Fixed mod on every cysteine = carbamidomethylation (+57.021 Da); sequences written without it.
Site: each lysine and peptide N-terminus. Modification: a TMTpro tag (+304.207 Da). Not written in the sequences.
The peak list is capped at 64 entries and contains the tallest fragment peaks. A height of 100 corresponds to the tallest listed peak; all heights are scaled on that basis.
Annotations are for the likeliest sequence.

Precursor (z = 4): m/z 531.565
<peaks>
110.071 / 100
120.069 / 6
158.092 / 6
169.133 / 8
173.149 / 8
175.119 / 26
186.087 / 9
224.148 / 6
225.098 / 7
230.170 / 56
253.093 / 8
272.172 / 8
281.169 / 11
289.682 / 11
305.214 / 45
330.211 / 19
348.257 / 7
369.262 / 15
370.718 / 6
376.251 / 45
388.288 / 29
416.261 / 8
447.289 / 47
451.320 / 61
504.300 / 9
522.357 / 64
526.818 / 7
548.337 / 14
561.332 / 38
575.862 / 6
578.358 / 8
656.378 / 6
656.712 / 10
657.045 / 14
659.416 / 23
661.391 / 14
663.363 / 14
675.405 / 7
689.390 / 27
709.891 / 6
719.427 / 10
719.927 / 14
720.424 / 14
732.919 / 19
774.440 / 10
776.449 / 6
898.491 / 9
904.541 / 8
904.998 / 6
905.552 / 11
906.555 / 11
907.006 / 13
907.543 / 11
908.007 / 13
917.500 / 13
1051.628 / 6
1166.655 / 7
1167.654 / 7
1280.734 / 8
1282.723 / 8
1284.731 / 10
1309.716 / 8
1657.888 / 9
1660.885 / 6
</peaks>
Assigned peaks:
451.320,y1 +K
522.357,y2 +A
659.416,y3 +H
330.211,y3(2+)
774.440,y4 +D
661.391,y6(2+) +DK
376.251,b1 +A
447.289,b2 +A
561.332,b3 +N
689.390,b4 +Q
917.500,b6 +LD
675.405,b7(2+) +K
732.919,b8(2+) +D
348.257,a1
158.092,int(AN-CO)
186.087,int(AN)
225.098,int(DH-CO)
253.093,int(DH)
548.337,int(DK)
663.363,int(DKD)
776.449,int(LDKD)
110.071,imm(H)
305.214,tag ion
Leading candidate: AANQLDKDHAK
Certainty: near certain
Calculated monoisotopic mass: 2122.2316 Da; Matched intensity: 57%; Bonds covered: 10 of 10; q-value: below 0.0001; Species: Homo sapiens; Measured neutral mass: 2122.231 Da; Residues the ladder does not order: none

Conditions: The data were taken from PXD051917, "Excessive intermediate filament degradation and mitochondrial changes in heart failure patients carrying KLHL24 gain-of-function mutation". The sample was taken from Homo sapiens. Digestion protease: trypsin. Spectra were acquired by HCD fragmentation; the instrument was Orbitrap Exploris 480.